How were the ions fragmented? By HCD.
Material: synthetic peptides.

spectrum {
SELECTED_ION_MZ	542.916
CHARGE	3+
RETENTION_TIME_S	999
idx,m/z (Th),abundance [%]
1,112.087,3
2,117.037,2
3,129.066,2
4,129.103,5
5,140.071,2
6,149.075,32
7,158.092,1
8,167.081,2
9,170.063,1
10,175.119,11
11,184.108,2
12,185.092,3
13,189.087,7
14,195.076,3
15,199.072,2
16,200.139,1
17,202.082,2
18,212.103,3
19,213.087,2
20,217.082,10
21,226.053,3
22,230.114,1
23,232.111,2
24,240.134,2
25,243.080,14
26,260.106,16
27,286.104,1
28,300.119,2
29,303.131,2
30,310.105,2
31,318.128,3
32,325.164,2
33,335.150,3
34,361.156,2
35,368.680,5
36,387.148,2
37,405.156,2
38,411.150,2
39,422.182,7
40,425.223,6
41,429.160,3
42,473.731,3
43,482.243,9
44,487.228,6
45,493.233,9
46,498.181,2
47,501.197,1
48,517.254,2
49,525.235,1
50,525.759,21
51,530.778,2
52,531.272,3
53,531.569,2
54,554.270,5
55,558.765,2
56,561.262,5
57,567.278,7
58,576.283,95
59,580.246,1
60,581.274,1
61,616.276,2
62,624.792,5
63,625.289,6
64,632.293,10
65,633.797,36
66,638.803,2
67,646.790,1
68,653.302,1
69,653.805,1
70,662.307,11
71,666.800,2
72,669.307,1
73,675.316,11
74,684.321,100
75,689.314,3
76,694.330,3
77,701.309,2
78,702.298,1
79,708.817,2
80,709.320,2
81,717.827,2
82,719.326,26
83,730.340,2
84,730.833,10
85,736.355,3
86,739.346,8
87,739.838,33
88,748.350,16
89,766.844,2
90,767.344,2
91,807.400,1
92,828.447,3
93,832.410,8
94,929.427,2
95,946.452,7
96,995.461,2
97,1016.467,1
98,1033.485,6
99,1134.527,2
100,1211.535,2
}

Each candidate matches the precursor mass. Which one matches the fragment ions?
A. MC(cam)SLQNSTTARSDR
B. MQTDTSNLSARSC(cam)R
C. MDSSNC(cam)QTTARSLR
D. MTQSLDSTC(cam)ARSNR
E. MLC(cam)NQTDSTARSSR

Answer: B
Match counts for b and y ions: 3 for A, 15 for B, 2 for C, 5 for D and 3 for E.

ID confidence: 0.99
Matched peaks:
  684.32 y12^2
  576.28 y10^2
  633.80 y11^2
  739.84 y13-17^2
  719.33 y6-17
  525.76 y9^2
  260.11 b2
  748.35 y13^2
  243.08 b2-17
  175.12 y1
  675.32 y12-18^2
  632.29 y5-17
  217.08 internal TD
  482.24 y8^2
  832.41 y7-17
  739.35 y13-18^2
  567.28 y10-18^2
  422.18 y3
  946.45 y8-17
  189.09 internal TS
  425.22 y7^2
  1033.49 y9-17
  625.29 y11-17^2
  368.68 y6^2
  561.26 y4-17
  624.79 y11-18^2
  112.09 imm. R-17
  473.73 y8-17^2
  318.13 internal TDT
  736.36 y6
  212.10 internal QT-18
  335.15 y2
  202.08 internal SN
  300.12 internal TDT-18
  1134.53 y10-17
  361.16 b3
  232.11 a2
  303.13 internal TSN
  325.16 y5^2
  199.07 internal TD-18
  405.16 y3-17
  158.09 y1-17
  230.11 internal QT